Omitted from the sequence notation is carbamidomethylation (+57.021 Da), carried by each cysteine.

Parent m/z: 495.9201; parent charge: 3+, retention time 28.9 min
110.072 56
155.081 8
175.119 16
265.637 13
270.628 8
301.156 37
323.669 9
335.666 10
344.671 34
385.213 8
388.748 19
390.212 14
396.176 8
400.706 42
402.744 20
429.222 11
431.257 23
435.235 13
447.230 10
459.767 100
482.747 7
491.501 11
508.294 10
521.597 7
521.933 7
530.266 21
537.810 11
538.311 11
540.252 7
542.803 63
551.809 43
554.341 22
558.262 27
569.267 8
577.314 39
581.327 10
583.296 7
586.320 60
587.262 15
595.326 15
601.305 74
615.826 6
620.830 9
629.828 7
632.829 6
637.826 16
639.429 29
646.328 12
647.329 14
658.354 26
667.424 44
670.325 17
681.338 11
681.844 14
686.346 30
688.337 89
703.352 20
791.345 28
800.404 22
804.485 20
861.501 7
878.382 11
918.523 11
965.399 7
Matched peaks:
| m/z | ion |
|---|---|
| 175.119 | y1 +R |
| 435.235 | y3 +PY |
| 646.328 | y5 +PN |
| 323.669 | y5++ |
| 703.352 | y6 +G |
| 800.404 | y7 +P |
| 400.706 | y7++ |
| 686.346 | b6 |
| 569.267 | b5-H2O |
| 658.354 | a6 |
Rank 1: VRDESVPGPNPYR
Estimated probability: 0.90
Other possibilities: none close
Formula: C64H100N20O21
Mass error: +0.9 ppm
Protein: Peroxiredoxin sll1621 (sll1621, P73728)
Organism: Synechocystis sp.
Neutral mass: 1484.738 Da
Order taken from the database: V1-V6, P9-N10, P11-Y12

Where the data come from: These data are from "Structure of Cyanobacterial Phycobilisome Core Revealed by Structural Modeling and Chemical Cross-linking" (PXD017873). The sample analysed here came from Synechocystis sp. PCC 6803 substr. GT-S. Conditions of this sample: treatment: BS3 chemical cross-linking. The digesting enzyme was trypsin. Data acquired on Q Exactive HF.